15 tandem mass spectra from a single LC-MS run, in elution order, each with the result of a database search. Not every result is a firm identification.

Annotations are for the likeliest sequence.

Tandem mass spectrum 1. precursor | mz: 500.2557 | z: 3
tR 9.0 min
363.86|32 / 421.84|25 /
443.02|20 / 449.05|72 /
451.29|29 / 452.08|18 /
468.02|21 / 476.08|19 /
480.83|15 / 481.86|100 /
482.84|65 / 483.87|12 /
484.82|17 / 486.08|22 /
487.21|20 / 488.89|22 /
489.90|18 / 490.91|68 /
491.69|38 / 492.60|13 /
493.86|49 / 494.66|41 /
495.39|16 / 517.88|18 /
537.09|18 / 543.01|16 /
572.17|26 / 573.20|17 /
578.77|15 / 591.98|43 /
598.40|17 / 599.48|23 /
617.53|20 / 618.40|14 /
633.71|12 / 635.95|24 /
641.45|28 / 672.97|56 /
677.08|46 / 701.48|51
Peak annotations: y6 598.40 | y13 2+ 672.97 | y14 2+ 701.48 | b9 2+ 451.29 | b12 2+ 591.98 | b13 2+ 641.45 | b14 2+ 677.08 | y13 3+ or y9 2+ 449.05
Top candidate: PGPGHRSPDSGHVAK [high]
Calculated mass: 1497.7437 Da
Bond coverage: 6 of 14
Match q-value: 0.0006
Measured neutral mass: 1497.745 Da
Termini: one end was not made by the enzyme

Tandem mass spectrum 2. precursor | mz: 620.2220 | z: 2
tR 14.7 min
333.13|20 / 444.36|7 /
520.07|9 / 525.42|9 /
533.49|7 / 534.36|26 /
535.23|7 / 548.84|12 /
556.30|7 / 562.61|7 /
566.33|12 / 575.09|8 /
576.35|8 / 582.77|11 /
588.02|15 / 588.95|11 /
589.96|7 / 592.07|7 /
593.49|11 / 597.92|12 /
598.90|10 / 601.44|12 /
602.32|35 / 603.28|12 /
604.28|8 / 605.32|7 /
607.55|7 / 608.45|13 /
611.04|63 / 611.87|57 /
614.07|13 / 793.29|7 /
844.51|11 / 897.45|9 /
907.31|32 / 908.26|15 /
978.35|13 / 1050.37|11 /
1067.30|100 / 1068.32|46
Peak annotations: y7 907.31 | y8 978.35 | b6 793.29 | b8 1067.30 | b8 2+ 534.36 | b9 2+ 582.77 | b8-NH3 1050.37 | y3 or b3 333.13 | parent-H2O 2+ 611.04 | y7 isotope 908.26 | b8 isotope 1068.32
Top candidate: TC(cam)AC(cam)HYNC(cam)PG [high]
Calculated mass: 1238.4267 Da
Bond coverage: 5 of 9
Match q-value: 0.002
Measured neutral mass: 1238.429 Da
Termini: one end was not made by the enzyme

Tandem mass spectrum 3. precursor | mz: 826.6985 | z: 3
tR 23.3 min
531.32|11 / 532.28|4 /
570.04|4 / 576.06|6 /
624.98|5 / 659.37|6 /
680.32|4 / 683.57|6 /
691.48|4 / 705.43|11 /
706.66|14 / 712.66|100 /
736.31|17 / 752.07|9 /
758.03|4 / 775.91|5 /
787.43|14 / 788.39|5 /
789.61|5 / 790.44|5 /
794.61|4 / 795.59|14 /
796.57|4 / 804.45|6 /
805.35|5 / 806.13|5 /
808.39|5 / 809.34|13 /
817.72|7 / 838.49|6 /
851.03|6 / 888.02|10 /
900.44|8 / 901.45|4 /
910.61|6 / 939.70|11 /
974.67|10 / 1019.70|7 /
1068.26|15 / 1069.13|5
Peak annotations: y5 531.32 | y6 659.37 | y7 787.43 | y8 900.44 | y10 2+ 570.04 | y12 2+ 683.57 | y13 2+ 752.07 | y14 2+ 795.59 | y16 2+ 939.70 | y18 2+ 1068.26 | y18 3+ 712.66 | y19 3+ 736.31 | b15 2+ 910.61 | b16 2+ 974.67 | y5 isotope 532.28 | y7 isotope 788.39 | y8 isotope 901.45
Top candidate: C(pyrocam)EAPC(cam)C(cam)QSHVQTHLQQPSTAR [medium]
Measured neutral mass: 2477.074 Da

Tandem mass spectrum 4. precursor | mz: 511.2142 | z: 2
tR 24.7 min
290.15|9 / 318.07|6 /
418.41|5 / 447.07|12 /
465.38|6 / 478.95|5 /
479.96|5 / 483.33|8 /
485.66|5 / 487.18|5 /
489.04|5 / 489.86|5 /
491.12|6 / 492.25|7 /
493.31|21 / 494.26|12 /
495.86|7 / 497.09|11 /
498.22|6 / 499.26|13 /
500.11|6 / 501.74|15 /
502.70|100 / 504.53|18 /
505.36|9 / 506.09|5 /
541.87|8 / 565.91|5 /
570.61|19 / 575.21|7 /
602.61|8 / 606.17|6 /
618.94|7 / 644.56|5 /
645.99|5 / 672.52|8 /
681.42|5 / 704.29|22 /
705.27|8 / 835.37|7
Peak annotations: y5 704.29 | y6 835.37 | b2 318.07 | a2 290.15 | y3 or b3 447.07 | y5 isotope 705.27
Top candidate: WMEQYQH [fairly high]
Calculated mass: 1020.4124 Da
Bond coverage: 2 of 6
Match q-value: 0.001
Measured neutral mass: 1020.414 Da
Termini: one end was not made by the enzyme

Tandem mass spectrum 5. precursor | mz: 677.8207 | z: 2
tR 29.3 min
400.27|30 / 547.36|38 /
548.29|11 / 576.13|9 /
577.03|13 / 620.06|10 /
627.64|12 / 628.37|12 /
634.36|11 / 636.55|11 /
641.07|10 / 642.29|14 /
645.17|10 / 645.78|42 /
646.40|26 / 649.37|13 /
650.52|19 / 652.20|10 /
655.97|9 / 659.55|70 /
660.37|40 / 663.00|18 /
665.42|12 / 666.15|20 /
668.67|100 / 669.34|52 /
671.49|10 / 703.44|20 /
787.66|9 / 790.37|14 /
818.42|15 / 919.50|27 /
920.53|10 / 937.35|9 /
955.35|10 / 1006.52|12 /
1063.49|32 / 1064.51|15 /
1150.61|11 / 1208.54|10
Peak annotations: y4 400.27 | y5 547.36 | y6 646.40 | y7 703.44 | y8 818.42 | y9 919.50 | y10 1006.52 | y11 1063.49 | y12 1150.61 | b7 652.20 | b10 955.35 | b13 1208.54 | y6-H2O 628.37 | b9-H2O 790.37 | b10-H2O 937.35 | parent-H2O 2+ 668.67 | y5 isotope 548.29 | y9 isotope 920.53 | y11 isotope 1064.51
Top candidate: M(ox)GSGSTDGVFGPVK [high]
Calculated mass: 1353.6235 Da
Bond coverage: 10 of 13
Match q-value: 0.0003
Measured neutral mass: 1353.627 Da
Termini: one end was not made by the enzyme

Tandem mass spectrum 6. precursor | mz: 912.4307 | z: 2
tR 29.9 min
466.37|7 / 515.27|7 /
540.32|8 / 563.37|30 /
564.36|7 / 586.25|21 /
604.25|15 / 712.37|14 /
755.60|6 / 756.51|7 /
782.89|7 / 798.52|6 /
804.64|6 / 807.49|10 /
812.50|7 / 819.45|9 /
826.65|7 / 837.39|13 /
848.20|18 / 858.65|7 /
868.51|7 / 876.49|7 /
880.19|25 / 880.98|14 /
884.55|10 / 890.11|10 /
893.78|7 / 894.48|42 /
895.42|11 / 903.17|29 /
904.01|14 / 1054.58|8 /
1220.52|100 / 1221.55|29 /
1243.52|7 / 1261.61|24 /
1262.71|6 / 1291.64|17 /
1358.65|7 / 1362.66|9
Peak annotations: y11 1220.52 | y12 1291.64 | y13 1362.66 | y15 2+ 782.89 | b7 604.25 | b6-H2O 515.27 | b7-H2O 586.25 | y11 isotope 1221.55
Top candidate: TSAAMAAPSSDEAM(ox)NLIK [low]
Measured neutral mass: 1822.847 Da

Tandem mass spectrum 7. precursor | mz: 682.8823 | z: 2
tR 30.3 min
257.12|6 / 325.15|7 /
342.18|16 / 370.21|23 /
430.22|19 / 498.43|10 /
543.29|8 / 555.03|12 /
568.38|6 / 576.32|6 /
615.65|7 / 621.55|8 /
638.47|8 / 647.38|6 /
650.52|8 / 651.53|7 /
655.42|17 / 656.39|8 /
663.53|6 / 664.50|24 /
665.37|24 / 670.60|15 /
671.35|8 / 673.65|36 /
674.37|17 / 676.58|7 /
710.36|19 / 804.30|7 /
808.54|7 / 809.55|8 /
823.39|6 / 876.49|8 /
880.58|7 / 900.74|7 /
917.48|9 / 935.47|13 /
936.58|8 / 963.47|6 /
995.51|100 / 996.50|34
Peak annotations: y8 710.36 | y11 995.51 | y11 2+ 498.43 | y12 2+ 555.03 | y15 2+ 647.38 | b5 370.21 | b7 568.38 | b8 655.42 | b10 809.55 | y10-H2O 880.58 | a5 342.18 | parent-H2O 2+ 673.65 | b8 isotope 656.39 | y11 isotope 996.50
Top candidate: AGGALPTSPGPALGAK [fairly high]
Calculated mass: 1363.7460 Da
Bond coverage: 6 of 15
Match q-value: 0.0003
Measured neutral mass: 1363.750 Da
Termini: one end was not made by the enzyme

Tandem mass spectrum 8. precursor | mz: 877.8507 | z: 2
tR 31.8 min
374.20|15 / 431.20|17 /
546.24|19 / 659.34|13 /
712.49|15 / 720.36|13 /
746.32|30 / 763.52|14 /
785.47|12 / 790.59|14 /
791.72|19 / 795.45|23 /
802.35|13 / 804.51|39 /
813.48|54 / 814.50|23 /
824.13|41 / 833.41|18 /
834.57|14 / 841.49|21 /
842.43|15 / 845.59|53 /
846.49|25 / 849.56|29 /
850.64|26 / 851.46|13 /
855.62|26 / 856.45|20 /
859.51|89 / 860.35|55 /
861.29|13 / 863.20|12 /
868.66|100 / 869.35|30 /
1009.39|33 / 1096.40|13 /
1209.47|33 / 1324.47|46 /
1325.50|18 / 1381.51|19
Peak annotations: y3 374.20 | y4 431.20 | y5 546.24 | y6 659.34 | y7 746.32 | y14 2+ 791.72 | b9 1009.39 | b10 1096.40 | b11 1209.47 | b12 1324.47 | b13 1381.51 | b15 2+ 804.51 | y15-H2O 2+ 833.41 | parent-H2O 2+ 868.66 | b12 isotope 1325.50
Top candidate: ATFGC(cam)HDGYSLDGPEE [high]
Calculated mass: 1753.6890 Da
Bond coverage: 7 of 15
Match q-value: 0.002
Measured neutral mass: 1753.687 Da
Termini: one end was not made by the enzyme

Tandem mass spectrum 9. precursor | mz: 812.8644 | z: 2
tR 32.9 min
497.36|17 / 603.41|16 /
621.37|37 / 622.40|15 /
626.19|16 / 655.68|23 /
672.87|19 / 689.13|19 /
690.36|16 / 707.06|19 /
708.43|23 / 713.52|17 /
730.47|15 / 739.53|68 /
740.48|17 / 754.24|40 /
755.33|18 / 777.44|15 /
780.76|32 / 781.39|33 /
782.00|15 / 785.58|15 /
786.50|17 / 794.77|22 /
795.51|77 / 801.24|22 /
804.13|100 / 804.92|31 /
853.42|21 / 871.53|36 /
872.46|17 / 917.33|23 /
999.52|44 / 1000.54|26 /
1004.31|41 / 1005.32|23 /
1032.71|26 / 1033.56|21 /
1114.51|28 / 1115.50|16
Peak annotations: y5 626.19 | y7 754.24 | y8 917.33 | y9 1004.31 | b6 621.37 | b7 708.43 | b8 871.53 | b10 999.52 | b11 1114.51 | b14 2+ 739.53 | b6-H2O 603.41 | b8-H2O 853.42 | parent-H2O 2+ 804.13 | b6 isotope 622.40 | y7 isotope 755.33 | b8 isotope 872.46 | b10 isotope 1000.54 | y9 isotope 1005.32 | b11 isotope 1115.50
Top candidate: LHLGTVSYGADTM(ox)DE [fairly high]
Calculated mass: 1623.7087 Da
Bond coverage: 6 of 14
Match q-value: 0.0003
Measured neutral mass: 1623.714 Da
Termini: one end was not made by the enzyme

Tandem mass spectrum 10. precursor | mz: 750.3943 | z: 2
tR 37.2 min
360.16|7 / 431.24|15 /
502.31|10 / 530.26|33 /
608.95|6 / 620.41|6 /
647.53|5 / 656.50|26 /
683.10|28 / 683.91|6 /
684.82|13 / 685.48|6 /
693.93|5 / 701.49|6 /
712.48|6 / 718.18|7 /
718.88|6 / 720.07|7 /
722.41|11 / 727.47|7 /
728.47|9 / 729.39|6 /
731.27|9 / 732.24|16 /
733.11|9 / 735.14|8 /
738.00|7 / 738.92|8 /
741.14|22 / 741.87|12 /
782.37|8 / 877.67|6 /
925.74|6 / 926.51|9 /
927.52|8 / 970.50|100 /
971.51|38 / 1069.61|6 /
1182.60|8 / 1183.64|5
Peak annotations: y9 970.50 | y10 1069.61 | y12 2+ 620.41 | b3 360.16 | b4 431.24 | b5 530.26 | b11 1182.60 | b12 2+ 656.50 | a5 502.31 | y13 2+ or b13 2+ 684.82 | parent-H2O 2+ 741.14 | y9 isotope 971.51 | b11 isotope 1183.64
Top candidate: MEVAVPVKQEAEGL [high]
Calculated mass: 1498.7701 Da
Bond coverage: 6 of 13
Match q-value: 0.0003
Measured neutral mass: 1498.774 Da
Termini: one end was not made by the enzyme

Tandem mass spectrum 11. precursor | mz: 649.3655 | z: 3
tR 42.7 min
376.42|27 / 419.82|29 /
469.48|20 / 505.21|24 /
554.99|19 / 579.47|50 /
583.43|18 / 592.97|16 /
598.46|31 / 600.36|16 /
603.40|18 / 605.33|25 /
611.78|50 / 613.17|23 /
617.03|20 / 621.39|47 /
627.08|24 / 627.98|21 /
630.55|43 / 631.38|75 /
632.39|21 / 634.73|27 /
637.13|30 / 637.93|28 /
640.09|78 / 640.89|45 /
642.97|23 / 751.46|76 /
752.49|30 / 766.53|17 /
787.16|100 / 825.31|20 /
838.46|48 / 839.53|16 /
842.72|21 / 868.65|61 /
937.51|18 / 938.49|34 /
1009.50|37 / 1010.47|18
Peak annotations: y7 751.46 | y7 2+ 376.42 | y8 838.46 | y8 2+ 419.82 | y9 937.51 | y9 2+ 469.48 | y16 2+ 787.16 | y17 2+ 868.65 | y17 3+ 579.47 | y18 3+ 611.78 | b8 825.31 | b9 938.49 | b10 1009.50 | b11 2+ 554.99 | b12 2+ 598.46 | b6-H2O 621.39 | b10 2+ or y10 2+ 505.21 | y7 isotope 752.49 | y8 isotope 839.53 | b10 isotope 1010.47
Top candidate: LPYPAPEGIAVSPLSLHGK [fairly high]
Calculated mass: 1945.0673 Da
Bond coverage: 8 of 18
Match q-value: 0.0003
Measured neutral mass: 1945.075 Da
Termini: one end was not made by the enzyme

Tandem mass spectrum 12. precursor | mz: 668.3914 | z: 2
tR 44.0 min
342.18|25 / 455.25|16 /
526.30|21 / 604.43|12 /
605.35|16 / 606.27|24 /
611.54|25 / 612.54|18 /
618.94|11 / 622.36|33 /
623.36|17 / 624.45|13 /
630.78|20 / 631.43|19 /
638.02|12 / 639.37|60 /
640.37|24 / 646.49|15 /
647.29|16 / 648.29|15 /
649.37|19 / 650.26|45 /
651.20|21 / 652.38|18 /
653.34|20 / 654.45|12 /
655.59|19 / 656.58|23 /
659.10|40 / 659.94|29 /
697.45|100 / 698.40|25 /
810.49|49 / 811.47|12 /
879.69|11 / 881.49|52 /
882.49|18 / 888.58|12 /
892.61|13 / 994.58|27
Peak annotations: y7 697.45 | y8 810.49 | y9 881.49 | y10 994.58 | y12 2+ 611.54 | b3 342.18 | b4 455.25 | b5 526.30 | b6 639.37 | b8 892.61 | b6-NH3 622.36 | parent-H2O 2+ 659.10 | b6-NH3 isotope 623.36 | b6 isotope 640.37 | y7 isotope 698.40 | y8 isotope 811.47 | y9 isotope 882.49
Top candidate: NNLLALPRPSALG [high]
Calculated mass: 1334.7670 Da
Bond coverage: 6 of 12
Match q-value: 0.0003
Measured neutral mass: 1334.768 Da
Termini: one end was not made by the enzyme

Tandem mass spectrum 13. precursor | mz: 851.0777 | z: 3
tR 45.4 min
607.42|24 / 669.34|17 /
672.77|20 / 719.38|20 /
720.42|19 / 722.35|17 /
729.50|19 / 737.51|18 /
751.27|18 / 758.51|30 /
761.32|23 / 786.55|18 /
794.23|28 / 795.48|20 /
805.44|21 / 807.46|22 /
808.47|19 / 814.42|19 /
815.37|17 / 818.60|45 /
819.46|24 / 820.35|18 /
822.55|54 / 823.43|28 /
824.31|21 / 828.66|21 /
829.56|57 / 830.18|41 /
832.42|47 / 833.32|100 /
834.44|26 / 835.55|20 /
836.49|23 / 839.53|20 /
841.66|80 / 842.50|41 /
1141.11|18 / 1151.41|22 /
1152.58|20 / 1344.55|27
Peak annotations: y9 1151.41 | y19 2+ 1141.11 | y19 3+ 761.32 | y20 3+ 794.23 | b8 832.42 | b15 2+ 822.55 | b8-H2O 814.42 | y9 isotope 1152.58
Top candidate: AVVESQAFKNILVDEMDM(ox)MHAR picked at isotope +1 [very low] or AVVESQAFKNILVDEMDMM(ox)HAR picked at isotope +1 [very low] or AVVESQAFKNILVDEM(ox)DMMHAR picked at isotope +1 [very low]
The site of the modification is ambiguous.
Measured neutral mass: 2550.211 Da (M+1 peak)

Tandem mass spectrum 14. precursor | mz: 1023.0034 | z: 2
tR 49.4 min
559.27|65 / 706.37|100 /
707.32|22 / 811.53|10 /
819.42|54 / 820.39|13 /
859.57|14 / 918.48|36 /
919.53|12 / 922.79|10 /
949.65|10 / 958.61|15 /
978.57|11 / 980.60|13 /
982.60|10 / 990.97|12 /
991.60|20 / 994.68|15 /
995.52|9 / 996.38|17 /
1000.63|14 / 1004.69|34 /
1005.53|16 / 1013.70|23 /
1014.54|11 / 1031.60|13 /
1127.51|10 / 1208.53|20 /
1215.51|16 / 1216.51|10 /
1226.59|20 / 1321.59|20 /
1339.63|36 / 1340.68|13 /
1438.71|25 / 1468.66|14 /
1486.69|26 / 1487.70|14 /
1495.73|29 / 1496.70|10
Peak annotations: y5 559.27 | y6 706.37 | y7 819.42 | y8 918.48 | y9 1031.60 | y12 1438.71 | b10 1127.51 | b11 1226.59 | b12 1339.63 | b13 1486.69 | b9-H2O 996.38 | b11-H2O 1208.53 | b12-H2O 1321.59 | b13-H2O 1468.66 | y6 isotope 707.32 | y7 isotope 820.39 | y8 isotope 919.53 | b12 isotope 1340.68 | b13 isotope 1487.70
Top candidate: YVDAGTPM(ox)YLVIFPEGTR [fairly high]
Calculated mass: 2043.9976 Da
Bond coverage: 6 of 17
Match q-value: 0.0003
Measured neutral mass: 2043.992 Da
Termini: one end was not made by the enzyme

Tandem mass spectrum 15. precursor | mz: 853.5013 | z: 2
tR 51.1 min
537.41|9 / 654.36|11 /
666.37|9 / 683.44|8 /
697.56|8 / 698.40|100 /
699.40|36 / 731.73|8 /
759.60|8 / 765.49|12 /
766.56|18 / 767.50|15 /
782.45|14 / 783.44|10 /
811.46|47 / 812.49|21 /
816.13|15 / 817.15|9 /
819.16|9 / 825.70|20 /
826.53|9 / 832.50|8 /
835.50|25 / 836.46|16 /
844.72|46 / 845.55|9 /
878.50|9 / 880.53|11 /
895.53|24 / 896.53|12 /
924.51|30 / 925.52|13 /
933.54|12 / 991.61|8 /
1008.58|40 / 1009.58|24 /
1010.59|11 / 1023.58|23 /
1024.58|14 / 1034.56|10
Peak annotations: y6 698.40 | y7 811.46 | y8 924.51 | y9 1023.58 | y12 2+ 697.56 | b6 683.44 | b7 782.45 | b8 895.53 | b9 1008.58 | b13 2+ 731.73 | b6-NH3 666.37 | b8-NH3 878.50 | b9-NH3 991.61 | parent-H2O 2+ 844.72 | y6 isotope 699.40 | y7 isotope 812.49 | b8 isotope 896.53 | y8 isotope 925.52 | b9 isotope 1009.58 | y9 isotope 1024.58
Top candidate: QALQEIVILPSLRPE [fairly high]
Calculated mass: 1704.9774 Da
Bond coverage: 6 of 14
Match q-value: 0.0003
Measured neutral mass: 1704.988 Da
Termini: one end was not made by the enzyme

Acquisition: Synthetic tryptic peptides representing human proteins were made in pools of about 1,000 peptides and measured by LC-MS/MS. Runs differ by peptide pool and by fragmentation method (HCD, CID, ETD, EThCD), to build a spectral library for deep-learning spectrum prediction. Recorded for this sample: run type: standard; material: synthetic tryptic peptide pool. Acquisition: CID on Orbitrap Fusion ETD. The fragment scans are low resolution (about ±0.5 m/z). Sample: chemically synthesised peptides.